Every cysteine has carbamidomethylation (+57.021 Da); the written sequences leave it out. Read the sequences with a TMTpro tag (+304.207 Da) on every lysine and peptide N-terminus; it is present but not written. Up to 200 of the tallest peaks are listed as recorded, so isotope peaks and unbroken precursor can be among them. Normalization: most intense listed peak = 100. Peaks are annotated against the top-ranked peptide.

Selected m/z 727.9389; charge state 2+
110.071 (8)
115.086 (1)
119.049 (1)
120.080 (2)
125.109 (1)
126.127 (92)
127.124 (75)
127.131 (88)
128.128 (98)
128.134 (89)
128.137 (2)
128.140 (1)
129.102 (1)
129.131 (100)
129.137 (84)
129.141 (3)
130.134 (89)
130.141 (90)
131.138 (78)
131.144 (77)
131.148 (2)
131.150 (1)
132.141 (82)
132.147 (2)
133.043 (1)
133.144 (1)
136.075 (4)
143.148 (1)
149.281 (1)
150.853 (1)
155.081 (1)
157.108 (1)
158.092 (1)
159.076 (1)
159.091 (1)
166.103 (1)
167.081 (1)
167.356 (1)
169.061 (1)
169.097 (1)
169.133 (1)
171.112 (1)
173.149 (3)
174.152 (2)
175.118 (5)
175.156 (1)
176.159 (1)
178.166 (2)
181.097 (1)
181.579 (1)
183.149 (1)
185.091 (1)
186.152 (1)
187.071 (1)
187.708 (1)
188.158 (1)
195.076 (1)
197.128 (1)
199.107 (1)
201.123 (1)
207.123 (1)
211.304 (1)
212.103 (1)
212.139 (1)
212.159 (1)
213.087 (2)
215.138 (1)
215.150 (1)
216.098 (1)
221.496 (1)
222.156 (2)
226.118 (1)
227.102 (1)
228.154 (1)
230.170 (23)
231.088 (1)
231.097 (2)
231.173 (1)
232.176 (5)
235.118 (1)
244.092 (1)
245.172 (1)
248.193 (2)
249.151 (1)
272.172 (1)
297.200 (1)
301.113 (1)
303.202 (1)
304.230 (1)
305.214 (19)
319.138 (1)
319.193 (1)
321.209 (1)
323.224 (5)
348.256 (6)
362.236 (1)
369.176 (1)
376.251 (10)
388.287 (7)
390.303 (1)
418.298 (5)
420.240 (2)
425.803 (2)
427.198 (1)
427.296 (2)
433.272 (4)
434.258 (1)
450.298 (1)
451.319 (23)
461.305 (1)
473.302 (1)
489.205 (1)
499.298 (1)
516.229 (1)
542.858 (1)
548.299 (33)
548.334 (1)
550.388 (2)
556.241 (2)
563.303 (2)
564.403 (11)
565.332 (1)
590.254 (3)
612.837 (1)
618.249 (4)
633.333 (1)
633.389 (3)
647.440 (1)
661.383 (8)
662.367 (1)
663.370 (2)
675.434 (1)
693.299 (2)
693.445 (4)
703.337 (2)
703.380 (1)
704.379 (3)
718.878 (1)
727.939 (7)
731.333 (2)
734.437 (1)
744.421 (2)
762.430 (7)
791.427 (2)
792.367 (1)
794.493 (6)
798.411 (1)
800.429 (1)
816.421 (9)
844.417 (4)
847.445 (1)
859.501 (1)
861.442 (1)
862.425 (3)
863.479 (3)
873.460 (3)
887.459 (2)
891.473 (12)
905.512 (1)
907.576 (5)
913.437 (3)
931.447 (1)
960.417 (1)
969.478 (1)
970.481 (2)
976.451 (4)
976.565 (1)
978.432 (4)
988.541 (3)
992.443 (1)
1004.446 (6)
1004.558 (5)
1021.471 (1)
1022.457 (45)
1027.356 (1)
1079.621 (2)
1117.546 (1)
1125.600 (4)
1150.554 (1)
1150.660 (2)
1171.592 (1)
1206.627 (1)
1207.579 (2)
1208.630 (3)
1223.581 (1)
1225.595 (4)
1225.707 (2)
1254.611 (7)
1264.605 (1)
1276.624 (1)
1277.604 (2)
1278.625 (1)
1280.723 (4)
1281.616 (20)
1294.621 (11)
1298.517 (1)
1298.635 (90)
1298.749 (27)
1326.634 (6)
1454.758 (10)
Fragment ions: 451.32: y1 | 564.40: y2 | 693.45: y3 | 794.49: y4 | 907.58: y5 | 1079.62: y7 | 376.25: b1 | 433.27: b2 | 548.30: b3 | 661.38: b4 | 762.43: b5 | 891.47: b6 | 1004.56: b7 | 675.43: y3-H2O | 744.42: b5-H2O | 873.46: b6-H2O | 348.26: a1 | 633.39: a4 | 734.44: a5 | 863.48: a6 | 976.57: a7 | 727.94: precursor^2 | 305.21: tag ion | 126.13: reporter ion | 127.12: reporter ion | 127.13: reporter ion | 128.13: reporter ion | 128.13: reporter ion | 128.14: reporter ion | 128.14: reporter ion | 129.13: reporter ion | 129.14: reporter ion | 129.14: reporter ion | 130.13: reporter ion | 130.14: reporter ion | 131.14: reporter ion | 131.14: reporter ion | 131.15: reporter ion | 131.15: reporter ion | 132.14: reporter ion | 132.15: reporter ion | 133.14: reporter ion
Plausible peptides:
#1 AGDITELK - 99%
Modifications: only the fixed ones
Elemental formula: C52[13C]14H113N11[15N]4O20
Monoisotopic mass: 1453.8637 Da
Mass error: -0.3 ppm
Matched intensity: 72%
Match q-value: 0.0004
Observed mass: 1453.863 Da

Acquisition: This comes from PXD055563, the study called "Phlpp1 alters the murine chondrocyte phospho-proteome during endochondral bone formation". The sample was prepared from Mus musculus. Conditions of this sample: material: chondrocytes; extract: total protein (unenriched); fraction: 01. Peptides were produced with trypsin as the protease. MS instrument: Orbitrap Fusion Lumos.